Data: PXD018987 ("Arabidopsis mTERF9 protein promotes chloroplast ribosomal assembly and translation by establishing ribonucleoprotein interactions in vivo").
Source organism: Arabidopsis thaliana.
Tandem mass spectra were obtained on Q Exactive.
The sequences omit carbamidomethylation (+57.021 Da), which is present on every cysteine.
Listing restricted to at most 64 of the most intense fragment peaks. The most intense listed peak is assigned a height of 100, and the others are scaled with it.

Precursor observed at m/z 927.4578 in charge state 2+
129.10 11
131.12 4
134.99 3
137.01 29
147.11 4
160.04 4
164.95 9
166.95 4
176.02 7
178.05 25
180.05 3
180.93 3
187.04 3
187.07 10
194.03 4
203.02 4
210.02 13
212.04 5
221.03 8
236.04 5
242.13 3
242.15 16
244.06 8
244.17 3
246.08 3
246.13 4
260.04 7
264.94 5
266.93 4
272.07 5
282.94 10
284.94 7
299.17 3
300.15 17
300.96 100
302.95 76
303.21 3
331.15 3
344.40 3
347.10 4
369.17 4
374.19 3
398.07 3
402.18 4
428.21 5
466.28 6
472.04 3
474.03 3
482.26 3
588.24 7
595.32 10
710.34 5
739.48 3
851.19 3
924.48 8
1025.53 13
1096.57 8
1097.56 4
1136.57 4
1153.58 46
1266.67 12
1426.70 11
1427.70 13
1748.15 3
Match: GELQCIGATTIDEYRK (confidence 50%) or GELQCIGATTLDEYRK (confidence 50%)
Precursor neutral mass: 1852.901 Da
Annotated peaks for the leading candidate:
y1-H2O: 129.10
y1: 147.11
b2: 187.07
int(IGA): 242.15
b3: 300.15
y2: 303.21
int(CIG): 331.15
int(LQC): 402.18
b4: 428.21
y3: 466.28
b5: 588.24
y4: 595.32
y5: 710.34
y7: 924.48
y8: 1025.53
y10: 1153.58
y11: 1266.67
y12: 1426.70
y12 isotope: 1427.70